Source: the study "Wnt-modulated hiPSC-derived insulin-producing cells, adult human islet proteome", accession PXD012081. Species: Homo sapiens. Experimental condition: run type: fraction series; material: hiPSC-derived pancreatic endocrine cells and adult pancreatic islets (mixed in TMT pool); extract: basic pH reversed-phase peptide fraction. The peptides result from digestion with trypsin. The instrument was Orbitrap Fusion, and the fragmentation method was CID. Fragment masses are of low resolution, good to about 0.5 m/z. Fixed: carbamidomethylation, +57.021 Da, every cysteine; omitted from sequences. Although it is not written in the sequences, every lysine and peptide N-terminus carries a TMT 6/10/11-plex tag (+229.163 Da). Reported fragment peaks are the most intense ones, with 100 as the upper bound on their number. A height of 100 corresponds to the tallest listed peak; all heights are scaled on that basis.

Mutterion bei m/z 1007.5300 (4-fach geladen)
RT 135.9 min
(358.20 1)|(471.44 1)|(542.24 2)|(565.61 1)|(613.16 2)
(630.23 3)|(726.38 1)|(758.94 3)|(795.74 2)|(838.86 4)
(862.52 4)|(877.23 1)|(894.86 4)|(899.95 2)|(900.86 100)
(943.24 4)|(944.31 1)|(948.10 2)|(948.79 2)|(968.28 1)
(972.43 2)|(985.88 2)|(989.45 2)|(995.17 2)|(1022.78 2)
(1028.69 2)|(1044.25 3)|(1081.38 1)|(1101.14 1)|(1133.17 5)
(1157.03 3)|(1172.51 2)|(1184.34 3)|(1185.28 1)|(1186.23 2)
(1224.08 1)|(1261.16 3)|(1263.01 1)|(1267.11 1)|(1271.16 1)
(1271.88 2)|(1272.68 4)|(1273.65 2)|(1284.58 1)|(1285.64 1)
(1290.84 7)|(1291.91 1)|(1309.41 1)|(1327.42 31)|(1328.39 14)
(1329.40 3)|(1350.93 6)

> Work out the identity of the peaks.
630.23,y6+
838.86,b16+++
900.86,b18+++
943.24,y9+
944.31,y9+ iso1
1044.25,y10+
1327.42,y13+
1328.39,y13+ iso1
1350.93,b18++

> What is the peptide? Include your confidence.
QLAALTLEDEEEVKKEADPGETPSEAPSEAR, probability 99%

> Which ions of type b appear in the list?
b16 and b18.

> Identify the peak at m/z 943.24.
The annotation at m/z 943.24 is y9+, which stands for the last 9 residues (PSEAPSEAR), charge 1+.